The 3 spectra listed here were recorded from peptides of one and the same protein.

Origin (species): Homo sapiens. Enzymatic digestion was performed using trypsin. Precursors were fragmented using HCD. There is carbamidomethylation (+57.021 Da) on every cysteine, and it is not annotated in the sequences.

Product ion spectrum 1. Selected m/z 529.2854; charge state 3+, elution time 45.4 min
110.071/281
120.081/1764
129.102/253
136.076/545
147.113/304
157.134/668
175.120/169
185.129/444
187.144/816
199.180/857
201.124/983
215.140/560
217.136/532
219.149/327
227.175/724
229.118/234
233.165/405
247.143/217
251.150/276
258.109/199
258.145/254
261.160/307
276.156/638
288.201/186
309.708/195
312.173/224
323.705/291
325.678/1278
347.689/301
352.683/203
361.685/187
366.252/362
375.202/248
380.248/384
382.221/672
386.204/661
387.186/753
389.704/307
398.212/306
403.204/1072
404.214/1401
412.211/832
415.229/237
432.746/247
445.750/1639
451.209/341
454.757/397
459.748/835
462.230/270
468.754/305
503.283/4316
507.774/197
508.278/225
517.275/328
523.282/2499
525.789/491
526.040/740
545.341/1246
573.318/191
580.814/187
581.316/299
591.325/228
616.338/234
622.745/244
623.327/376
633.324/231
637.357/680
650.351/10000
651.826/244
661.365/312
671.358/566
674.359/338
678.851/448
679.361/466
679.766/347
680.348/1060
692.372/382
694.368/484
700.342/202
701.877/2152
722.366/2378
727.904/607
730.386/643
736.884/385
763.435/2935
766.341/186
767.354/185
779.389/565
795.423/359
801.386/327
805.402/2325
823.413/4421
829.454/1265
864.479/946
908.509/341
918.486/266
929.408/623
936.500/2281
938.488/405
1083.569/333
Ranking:
1) MIRYSATLFVQEK: 99%
Labelled peaks: 650.351: y5, 823.413: b7, 503.283: y4, 763.435: y6, 523.282: parent-H2O+++, 722.366: b6, 805.402: b7-H2O, 936.500: b8, 120.081: immonium F, 404.214: y3, 325.678: y5++, 403.204: b7-H2O++, 864.479: y7, 459.748: b8-H2O++, 412.211: b7++, 187.144: internal-TL-CO, 387.186: y3-NH3, 382.221: y6++, 386.204: y3-H2O, 276.156: y2, 727.904: y12++, 671.358: y11++, 215.140: internal-TL, 136.076: immonium Y, 217.136: a2, 694.368: a6, 233.165: internal-LF-CO, 795.423: a7, 908.509: a8, 1083.569: b9, 219.149: internal-FV-CO, 261.160: internal-LF, 468.754: b8++, 147.113: y1, 918.486: b8-H2O, 258.145: y2-H2O, 129.102: y1-H2O, 375.202: internal-FVQ, 432.746: y7++, 633.324: b5-H2O, 247.143: internal-FV, 352.683: b6-H2O++, 258.109: internal-QE, 361.685: b6++

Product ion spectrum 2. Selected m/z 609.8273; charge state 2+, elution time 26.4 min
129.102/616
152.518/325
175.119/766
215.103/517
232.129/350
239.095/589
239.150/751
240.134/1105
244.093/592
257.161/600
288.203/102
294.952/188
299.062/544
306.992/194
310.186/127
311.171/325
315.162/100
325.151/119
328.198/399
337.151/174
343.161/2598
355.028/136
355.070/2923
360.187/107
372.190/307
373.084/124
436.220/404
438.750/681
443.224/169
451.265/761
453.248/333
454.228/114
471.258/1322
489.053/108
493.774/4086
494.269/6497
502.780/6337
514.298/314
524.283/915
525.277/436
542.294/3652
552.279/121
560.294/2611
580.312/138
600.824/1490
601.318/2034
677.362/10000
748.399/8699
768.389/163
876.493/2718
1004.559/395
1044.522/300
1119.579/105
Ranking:
1) VDQKAPEYIR: 99%
Labelled peaks: 677.362: y5, 748.399: y6, 494.269: y8-NH3++, 502.780: y8++, 493.774: y8-H2O++, 542.294: b5, 876.493: y7, 560.294: y9++, 343.161: b3, 601.318: parent-NH3++, 600.824: parent-H2O++, 471.258: b4, 524.283: b5-H2O, 175.119: y1, 451.265: y3, 438.750: y7++, 257.161: internal-QK, 244.093: internal-DQ, 215.103: b2, 328.198: internal-QKA, 1004.559: y8, 453.248: b4-H2O, 311.171: b6-H2O++, 514.298: a5, 372.190: internal-DQK, 443.224: internal-DQKA, 768.389: b7, 580.312: y4, 325.151: b3-H2O, 454.228: b4-NH3, 1119.579: y9, 288.203: y2, 315.162: a3

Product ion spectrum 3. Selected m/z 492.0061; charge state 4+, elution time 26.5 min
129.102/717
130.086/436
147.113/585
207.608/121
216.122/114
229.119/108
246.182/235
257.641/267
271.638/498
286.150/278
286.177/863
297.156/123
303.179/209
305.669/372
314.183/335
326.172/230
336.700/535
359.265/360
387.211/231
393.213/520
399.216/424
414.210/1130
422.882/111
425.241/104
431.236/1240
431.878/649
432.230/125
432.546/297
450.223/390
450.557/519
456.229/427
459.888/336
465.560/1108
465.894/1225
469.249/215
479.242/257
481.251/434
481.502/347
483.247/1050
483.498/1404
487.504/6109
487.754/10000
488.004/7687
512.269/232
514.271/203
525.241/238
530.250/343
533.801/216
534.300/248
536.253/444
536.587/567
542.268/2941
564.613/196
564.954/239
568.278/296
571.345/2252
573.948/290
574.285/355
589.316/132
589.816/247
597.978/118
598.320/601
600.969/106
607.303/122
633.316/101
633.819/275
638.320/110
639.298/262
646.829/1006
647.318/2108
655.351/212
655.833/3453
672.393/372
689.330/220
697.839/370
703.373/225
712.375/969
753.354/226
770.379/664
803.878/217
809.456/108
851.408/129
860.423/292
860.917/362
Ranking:
1) REQQIDEKEHTPDIVK: 99%
Labelled peaks: 487.754: parent-NH3++++, 488.004: parent-NH3++++ isotope, 487.504: parent-H2O++++, 655.833: y11++, 542.268: b4, 571.345: y5, 647.318: b10++, 465.894: b11+++ isotope, 414.210: b3, 465.560: b11+++, 646.829: y11-H2O++, 712.375: y12++, 286.177: y5++, 129.102: y1-H2O, 770.379: b6, 431.878: b10+++, 598.320: y10++, 147.113: y1, 536.587: b13+++ isotope, 336.700: y6++, 271.638: b4++, 536.253: b13+++, 130.086: y1-NH3, 399.216: y10+++, 672.393: y6, 697.839: b11++, 359.265: y3, 574.285: b14+++ isotope, 860.423: b14++, 573.948: b14+++, 286.150: b2, 534.300: y9++ isotope, 525.241: b4-NH3, 246.182: y2, 326.172: internal-PDI, 753.354: b6-NH3, 703.373: y12-H2O++, 689.330: b11-NH3++, 803.878: b13++, 533.801: y9++, 655.351: b5, 514.271: a4, 589.316: y10-H2O++, 851.408: b14-H2O++, 207.608: b3++, 638.320: b5-NH3, 809.456: y7, 229.119: internal-ID, 425.241: internal-PDIV

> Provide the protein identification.
Rabenosyn-5 (RBSN, Q9H1K0).

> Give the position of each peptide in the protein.
REQQIDEKEHTPDIVK (262-277), VDQKAPEYIR (289-298), MIRYSATLFVQEK (357-369).

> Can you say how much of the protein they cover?
Coverage = 39/784 residues = 5%.